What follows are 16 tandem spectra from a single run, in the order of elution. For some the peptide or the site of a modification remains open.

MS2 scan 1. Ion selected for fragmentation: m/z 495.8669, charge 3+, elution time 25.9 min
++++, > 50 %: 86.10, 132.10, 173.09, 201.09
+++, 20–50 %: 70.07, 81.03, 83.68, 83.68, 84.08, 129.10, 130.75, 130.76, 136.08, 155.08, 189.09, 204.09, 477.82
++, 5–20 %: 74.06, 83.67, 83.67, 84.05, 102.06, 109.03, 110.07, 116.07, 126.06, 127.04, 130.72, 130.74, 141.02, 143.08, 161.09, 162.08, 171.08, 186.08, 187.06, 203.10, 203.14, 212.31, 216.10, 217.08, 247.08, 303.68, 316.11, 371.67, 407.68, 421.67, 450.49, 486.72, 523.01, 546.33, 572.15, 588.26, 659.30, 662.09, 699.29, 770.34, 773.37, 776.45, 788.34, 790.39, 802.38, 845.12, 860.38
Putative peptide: no peptide assigned
Neutral mass: 1484.579 Da

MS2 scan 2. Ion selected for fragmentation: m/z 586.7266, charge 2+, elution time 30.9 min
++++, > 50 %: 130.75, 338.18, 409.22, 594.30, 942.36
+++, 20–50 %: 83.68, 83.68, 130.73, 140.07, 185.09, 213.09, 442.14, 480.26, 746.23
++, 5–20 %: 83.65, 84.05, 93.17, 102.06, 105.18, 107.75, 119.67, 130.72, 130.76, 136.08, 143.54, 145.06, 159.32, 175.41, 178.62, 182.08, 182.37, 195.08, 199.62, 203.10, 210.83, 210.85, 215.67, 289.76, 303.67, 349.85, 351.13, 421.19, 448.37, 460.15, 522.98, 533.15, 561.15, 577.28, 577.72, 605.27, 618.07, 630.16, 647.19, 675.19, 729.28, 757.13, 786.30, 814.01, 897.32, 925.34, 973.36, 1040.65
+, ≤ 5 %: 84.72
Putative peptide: no reliable match
Neutral mass: 1171.439 Da

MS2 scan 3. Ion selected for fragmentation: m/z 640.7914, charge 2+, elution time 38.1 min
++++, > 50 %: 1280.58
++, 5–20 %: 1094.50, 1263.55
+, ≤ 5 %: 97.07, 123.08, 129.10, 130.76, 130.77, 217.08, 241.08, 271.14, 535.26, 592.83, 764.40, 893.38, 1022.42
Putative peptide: none found
Neutral mass: 1279.568 Da

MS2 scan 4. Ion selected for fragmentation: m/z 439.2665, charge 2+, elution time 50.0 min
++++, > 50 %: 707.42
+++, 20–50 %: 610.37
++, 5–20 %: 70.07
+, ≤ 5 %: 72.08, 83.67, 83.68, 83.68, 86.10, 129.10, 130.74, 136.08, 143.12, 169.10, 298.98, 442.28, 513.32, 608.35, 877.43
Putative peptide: VAPPARVAP (prob. 0.95)
Matched intensity: 90% | Source protein: Transcription factor HIVEP3 (HIVEP3, Q5T1R4) | Taxon: Homo sapiens | Neutral mass: 876.518 Da
Fragment annotation:
ion	m/z
immonium P	70.07
immonium V	72.08
a2+	143.12
y2-H2O+	169.10
y4+	442.28
y5+	513.32
y6+	610.37
y7+	707.42

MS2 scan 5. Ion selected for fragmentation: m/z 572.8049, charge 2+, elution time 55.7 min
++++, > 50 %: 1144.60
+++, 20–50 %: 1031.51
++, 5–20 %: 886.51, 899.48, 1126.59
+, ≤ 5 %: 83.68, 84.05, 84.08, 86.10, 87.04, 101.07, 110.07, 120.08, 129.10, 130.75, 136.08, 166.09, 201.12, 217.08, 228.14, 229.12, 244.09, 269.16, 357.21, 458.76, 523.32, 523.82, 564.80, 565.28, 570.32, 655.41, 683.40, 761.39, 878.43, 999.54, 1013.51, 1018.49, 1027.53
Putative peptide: none found
Neutral mass: 1143.595 Da

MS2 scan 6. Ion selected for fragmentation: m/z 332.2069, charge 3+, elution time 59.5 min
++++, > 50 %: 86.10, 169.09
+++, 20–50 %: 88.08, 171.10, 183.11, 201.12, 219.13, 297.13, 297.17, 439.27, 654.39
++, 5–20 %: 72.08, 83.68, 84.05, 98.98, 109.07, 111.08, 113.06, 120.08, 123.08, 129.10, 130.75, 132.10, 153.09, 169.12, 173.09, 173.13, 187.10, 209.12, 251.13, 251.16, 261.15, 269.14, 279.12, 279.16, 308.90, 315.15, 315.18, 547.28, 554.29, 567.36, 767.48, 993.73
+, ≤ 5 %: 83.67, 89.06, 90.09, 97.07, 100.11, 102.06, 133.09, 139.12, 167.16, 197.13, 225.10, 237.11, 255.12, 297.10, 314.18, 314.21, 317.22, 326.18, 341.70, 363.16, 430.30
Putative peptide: KLADHLAKV (prob. 0.45) / SIQVHLAVK (prob. 0.40)
Neutral mass: 993.599 Da
Fragment annotation (top candidate):
ion	m/z
immonium V	72.08
immonium L/I	86.10
y3+	317.22
y6++	341.70
y4+	430.30
b8++	439.27
y5+	567.36

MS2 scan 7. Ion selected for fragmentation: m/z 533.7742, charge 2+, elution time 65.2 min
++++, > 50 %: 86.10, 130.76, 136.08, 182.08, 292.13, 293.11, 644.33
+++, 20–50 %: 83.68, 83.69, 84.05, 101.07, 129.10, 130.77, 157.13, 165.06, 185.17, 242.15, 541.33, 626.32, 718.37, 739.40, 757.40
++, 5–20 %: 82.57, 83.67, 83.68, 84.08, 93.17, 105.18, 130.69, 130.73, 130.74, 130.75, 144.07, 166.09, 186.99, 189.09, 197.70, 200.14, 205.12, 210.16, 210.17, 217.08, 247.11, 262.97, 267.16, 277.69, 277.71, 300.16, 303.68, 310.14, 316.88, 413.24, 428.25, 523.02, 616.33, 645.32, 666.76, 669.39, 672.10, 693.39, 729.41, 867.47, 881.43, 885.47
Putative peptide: QLVSITDQY (prob. 0.90) / DTKEGILQY (prob. 0.05)
Matched intensity: 40% | Source protein: Secretory phospholipase A2 receptor (PLA2R1, Q13018) | Taxon: Homo sapiens | Neutral mass: 1065.534 Da
Fragment annotation (top candidate):
ion	m/z
immonium Q-NH3	84.05
immonium L/I	86.10
a1+	101.07
immonium Y	136.08
y1+	182.08
b2+	242.15
y2-H2O+	292.13
y2-NH3+	293.11
y2+	310.14
b4+	428.25
b5+	541.33
a7+	729.41
b7-H2O+	739.40
b7+	757.40
b8+	885.47

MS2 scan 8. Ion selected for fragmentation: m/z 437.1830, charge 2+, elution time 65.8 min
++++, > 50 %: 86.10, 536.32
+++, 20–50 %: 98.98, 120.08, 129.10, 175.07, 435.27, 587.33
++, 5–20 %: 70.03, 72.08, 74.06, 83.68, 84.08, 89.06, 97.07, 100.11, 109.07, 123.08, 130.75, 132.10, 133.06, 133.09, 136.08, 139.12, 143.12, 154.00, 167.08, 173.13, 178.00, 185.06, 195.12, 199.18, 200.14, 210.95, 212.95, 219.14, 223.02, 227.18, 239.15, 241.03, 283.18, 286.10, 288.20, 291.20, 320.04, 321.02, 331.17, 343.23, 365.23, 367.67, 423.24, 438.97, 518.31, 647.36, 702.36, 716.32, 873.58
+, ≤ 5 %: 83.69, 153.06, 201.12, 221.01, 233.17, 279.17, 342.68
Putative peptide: no reliable match
Neutral mass: 872.351 Da

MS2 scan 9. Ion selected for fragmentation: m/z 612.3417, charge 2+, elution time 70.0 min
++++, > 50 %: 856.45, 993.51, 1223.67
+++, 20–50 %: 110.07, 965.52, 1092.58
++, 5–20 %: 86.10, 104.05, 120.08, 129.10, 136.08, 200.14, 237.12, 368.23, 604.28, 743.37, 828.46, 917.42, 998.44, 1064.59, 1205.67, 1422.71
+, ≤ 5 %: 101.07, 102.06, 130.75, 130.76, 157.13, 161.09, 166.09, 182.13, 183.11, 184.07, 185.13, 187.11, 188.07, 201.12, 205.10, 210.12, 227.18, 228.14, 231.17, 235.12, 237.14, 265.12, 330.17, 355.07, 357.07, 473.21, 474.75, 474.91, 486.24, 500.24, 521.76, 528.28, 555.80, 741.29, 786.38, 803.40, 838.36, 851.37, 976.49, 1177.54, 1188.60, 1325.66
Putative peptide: none found
Neutral mass: 1222.669 Da

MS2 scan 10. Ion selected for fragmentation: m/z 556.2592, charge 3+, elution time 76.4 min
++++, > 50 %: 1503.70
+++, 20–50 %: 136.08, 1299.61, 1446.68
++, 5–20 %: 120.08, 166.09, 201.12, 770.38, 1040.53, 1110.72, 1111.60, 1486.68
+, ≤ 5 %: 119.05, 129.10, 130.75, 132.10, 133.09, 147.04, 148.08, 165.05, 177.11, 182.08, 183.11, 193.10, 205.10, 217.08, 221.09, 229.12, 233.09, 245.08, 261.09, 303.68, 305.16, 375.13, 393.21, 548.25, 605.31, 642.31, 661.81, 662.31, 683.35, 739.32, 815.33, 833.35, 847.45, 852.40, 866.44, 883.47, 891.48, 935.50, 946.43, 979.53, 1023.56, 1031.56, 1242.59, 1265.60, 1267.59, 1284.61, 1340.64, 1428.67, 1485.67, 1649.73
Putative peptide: YGFGSDRFGRDLNY (prob. 0.90)
Matched intensity: 65% | Neutral mass: 1665.756 Da
Fragment annotation:
ion	m/z
immonium F	120.08
immonium Y	136.08
y1+	182.08
a2+	193.10
int. DL-CO	201.12
int. GF	205.10
b2+	221.09
int. DL	229.12
y8+	1040.53
y10+	1242.59
y11+	1299.61
y12-H2O+	1428.67
y12+	1446.68
b13+	1485.67
y13-NH3+	1486.68
y13+	1503.70

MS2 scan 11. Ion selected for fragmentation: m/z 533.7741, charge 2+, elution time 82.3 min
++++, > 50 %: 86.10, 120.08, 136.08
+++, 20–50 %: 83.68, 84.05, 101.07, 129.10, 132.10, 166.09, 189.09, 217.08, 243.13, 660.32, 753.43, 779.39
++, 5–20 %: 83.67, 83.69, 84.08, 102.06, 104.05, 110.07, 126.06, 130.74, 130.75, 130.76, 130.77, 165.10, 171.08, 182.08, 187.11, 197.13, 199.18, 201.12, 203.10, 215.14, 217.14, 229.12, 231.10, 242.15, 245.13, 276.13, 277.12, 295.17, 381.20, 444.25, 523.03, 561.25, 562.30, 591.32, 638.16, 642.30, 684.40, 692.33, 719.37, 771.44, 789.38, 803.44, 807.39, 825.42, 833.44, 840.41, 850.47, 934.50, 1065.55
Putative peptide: SETKDVFQL (prob. 0.95)
Matched intensity: 52% | Source protein: Meiotic nuclear division protein 1 homolog (MND1, Q9BWT6) | Taxon: Homo sapiens | Neutral mass: 1065.534 Da
Fragment annotation:
ion	m/z
immonium E-H2O	84.05
immonium K-NH3	84.08
immonium L/I	86.10
immonium Q	101.07
immonium E	102.06
immonium F	120.08
y1+	132.10
a2+	189.09
b2+	217.08
y2-H2O+	242.15
y2-NH3+	243.13
int. TKDV	444.25
b5+	561.25
b6-H2O+	642.30
b6+	660.32
a7+	779.39
b7-H2O+	789.38
b7+	807.39
y7-NH3+	833.44
y7+	850.47

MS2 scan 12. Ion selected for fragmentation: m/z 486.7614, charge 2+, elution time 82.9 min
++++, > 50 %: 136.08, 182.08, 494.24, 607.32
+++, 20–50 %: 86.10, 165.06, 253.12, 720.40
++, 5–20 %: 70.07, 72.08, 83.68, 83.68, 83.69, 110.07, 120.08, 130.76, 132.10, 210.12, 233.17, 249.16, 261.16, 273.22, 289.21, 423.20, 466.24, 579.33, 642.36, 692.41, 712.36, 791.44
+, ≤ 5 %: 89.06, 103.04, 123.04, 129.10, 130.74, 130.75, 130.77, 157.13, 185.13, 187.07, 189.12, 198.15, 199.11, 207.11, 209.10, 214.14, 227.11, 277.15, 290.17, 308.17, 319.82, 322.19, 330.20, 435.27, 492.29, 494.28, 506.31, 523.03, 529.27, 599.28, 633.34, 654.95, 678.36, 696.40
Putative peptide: DAVHAILAY (prob. 0.95)
Matched intensity: 65% | Source protein: Uncharacterized protein C3orf38 (C3orf38, Q5JPI3) | Taxon: Homo sapiens | Neutral mass: 971.508 Da
Fragment annotation:
ion	m/z
immonium V	72.08
immonium L/I	86.10
immonium H	110.07
immonium Y	136.08
int. AI-CO	157.13
y1+	182.08
int. AI	185.13
b2+	187.07
int. HA	209.10
y2+	253.12
int. AVH	308.17
int. HAI	322.19
b4+	423.20
int. HAIL	435.27
a5+	466.24
b5+	494.24
a6+	579.33
b6+	607.32
a7+	692.41
b7+	720.40
b8+	791.44

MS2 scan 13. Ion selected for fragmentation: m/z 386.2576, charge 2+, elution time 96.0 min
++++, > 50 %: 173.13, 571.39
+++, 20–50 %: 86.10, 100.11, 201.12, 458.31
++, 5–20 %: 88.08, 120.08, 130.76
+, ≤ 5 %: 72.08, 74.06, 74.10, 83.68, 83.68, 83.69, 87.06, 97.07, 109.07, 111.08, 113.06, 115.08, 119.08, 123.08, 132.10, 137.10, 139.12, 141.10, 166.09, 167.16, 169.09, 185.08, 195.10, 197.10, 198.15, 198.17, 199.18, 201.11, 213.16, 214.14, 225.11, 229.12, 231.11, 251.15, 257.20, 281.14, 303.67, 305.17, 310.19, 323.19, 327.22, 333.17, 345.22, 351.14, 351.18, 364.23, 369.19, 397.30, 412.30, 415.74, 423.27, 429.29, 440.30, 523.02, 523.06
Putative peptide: none found
Neutral mass: 770.501 Da

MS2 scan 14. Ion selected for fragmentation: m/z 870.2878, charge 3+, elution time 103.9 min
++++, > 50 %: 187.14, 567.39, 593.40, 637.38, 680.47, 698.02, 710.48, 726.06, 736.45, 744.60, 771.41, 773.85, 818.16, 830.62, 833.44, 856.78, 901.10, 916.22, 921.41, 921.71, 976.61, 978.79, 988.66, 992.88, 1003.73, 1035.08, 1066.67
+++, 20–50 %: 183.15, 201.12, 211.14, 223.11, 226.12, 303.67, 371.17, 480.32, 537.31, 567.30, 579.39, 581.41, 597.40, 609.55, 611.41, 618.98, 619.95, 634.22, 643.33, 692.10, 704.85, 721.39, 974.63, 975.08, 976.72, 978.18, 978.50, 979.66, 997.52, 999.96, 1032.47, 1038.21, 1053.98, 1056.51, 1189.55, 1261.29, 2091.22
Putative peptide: no peptide assigned
Neutral mass: 2607.842 Da

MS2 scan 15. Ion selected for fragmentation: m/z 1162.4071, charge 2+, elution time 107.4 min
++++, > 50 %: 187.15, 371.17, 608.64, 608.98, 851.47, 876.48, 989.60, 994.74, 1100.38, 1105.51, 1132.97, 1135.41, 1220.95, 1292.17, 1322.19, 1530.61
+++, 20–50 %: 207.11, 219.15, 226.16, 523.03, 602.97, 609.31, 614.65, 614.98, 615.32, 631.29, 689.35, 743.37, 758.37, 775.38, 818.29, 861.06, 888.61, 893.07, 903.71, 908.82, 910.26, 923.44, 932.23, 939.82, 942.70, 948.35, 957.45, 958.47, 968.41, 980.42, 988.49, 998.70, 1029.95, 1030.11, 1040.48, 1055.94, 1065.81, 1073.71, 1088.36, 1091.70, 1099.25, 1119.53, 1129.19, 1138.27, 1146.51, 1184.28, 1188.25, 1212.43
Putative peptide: no reliable match
Neutral mass: 2322.800 Da

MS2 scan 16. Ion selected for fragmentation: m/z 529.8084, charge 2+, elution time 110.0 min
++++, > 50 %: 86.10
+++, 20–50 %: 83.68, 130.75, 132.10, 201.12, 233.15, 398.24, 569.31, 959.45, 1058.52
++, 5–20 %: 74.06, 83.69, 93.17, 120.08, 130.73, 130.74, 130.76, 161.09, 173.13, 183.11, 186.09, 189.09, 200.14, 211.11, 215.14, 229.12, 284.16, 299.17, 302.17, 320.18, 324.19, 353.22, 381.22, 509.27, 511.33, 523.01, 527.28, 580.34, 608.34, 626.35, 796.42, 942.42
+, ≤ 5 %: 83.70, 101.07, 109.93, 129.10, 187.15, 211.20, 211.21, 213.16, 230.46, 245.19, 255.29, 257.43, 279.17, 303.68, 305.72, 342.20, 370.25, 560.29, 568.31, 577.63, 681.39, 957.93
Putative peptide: EVIGQVLSTL (prob. 0.99)
Matched intensity: 48% | Source protein: V-type proton ATPase subunit S1 (ATP6AP1, Q15904) | Taxon: Homo sapiens | Neutral mass: 1057.602 Da
Fragment annotation:
ion	m/z
immonium T	74.06
immonium L/I	86.10
immonium Q	101.07
y1+	132.10
a2+	201.12
b2-H2O+	211.11
y2-H2O+	215.14
b2+	229.12
y2+	233.15
int. IGQ	299.17
y3-H2O+	302.17
y3+	320.18
b3-H2O+	324.19
b3+	342.20
b4-H2O+	381.22
int. VIGQ	398.24
b5-H2O+	509.27
b5+	527.28
b6-H2O+	608.34
b6+	626.35

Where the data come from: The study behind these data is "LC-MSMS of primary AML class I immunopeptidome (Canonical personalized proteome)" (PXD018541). The sample was taken from Homo sapiens. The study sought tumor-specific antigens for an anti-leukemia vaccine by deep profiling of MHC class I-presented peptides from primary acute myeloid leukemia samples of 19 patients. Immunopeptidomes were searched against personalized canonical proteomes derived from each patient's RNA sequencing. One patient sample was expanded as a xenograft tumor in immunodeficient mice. About 98 million thawed leukemic blasts were snap-frozen. MHC class I peptides were immunopurified and analysed by label-free LC-MS/MS on a Q Exactive HF, mostly in two technical replicates per sample. Experimental condition: material: xenograft tumor from NSG mouse; clinical group: acute myeloid leukemia; extract: MHC class I peptides. These are peptides measured without any protease digest. Acquired on Q Exactive HF.